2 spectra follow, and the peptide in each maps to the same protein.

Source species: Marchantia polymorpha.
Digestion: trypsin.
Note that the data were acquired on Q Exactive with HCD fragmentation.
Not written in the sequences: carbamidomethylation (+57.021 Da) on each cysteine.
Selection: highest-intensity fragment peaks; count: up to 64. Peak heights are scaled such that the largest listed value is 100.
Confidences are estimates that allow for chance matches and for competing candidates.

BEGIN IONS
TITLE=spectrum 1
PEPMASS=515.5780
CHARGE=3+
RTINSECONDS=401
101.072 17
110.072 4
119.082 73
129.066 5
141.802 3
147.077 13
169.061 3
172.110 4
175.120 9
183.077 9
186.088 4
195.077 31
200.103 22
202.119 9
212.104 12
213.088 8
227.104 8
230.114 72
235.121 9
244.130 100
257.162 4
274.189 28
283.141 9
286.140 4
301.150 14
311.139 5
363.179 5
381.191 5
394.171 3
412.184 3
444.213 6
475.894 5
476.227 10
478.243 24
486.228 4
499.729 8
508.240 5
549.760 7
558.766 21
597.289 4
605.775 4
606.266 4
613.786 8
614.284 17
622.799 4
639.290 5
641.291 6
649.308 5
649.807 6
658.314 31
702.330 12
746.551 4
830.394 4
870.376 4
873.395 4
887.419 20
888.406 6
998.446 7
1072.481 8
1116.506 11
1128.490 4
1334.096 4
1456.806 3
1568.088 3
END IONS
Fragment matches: y1 +Q (147.077) | y2 +P (244.130) | y3 +H (381.191) | y4 +P (478.243) | y6 +SH (702.330) | y7 +Q (830.394) | y8 +G (887.419) | y8^2 (444.213) | y9^2 +Q (508.240) | y10^2 +T (558.766) | y11^2 +Q (622.799) | b2 +TQ (230.114) | b3 +A (301.150) | b6 +QTQ (658.314) | y1-H2O (129.066) | y2-NH3 (227.104) | y3-H2O (363.179) | y9-NH3 (998.446) | y9-NH3^2 (499.729) | y10-H2O^2 (549.760) | y11-H2O^2 (613.786) | y11-NH3^2 (614.284) | y12-H2O^2 (649.308) | y12-NH3^2 (649.807) | b2-H2O (212.104) | b2-NH3 (213.088) | b3-H2O (283.141) | b4-NH3 (412.184) | b6-NH3 (641.291) | a2 (202.119) | int. QA-CO (172.110) | int. QG (186.088) | int. QA (200.103) | int. HP (235.121) | Imm-Q (101.072) | Imm-H (110.072)
Top candidate: TQAQTQGQSHPHPQ (0.99)

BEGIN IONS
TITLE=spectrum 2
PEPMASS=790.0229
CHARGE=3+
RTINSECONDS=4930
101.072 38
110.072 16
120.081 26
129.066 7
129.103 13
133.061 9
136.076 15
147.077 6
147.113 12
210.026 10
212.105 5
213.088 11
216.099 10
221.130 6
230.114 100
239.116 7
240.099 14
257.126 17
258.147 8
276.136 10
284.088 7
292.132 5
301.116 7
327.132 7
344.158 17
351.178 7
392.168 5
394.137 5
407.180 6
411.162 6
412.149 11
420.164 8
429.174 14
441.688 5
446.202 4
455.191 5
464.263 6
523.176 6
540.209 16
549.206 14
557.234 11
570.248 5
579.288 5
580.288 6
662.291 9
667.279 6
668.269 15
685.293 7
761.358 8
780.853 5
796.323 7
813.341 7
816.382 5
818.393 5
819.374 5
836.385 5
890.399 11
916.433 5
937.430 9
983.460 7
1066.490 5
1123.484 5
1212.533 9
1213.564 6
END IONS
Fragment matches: y1 +N (133.061) | y2 +P (230.114) | y3 +N (344.158) | y5 +HV (580.288) | b3 +QGD (301.116) | b4 +Q (429.174) | b5 +Q (557.234) | b6 +Q (685.293) | y2-H2O (212.105) | y2-NH3 (213.088) | y3-NH3 (327.132) | b3-NH3 (284.088) | b4-H2O (411.162) | b4-NH3 (412.149) | b5-NH3 (540.209) | b6-H2O (667.279) | b6-NH3 (668.269) | b7-NH3 (796.323) | a1 (101.072) | int. QS (216.099) | int. QQ (257.126) | int. QF (276.136) | int. HVN (351.178) | int. LHVN (464.263) | Imm-H (110.072) | Imm-F (120.081)
Top candidate: QGDQQQQSQQFQEDLHVNPN (0.99)

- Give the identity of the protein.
  RAF-like serine/threonine-protein kinase PRAF (PRAF, A0A2R6XIK6).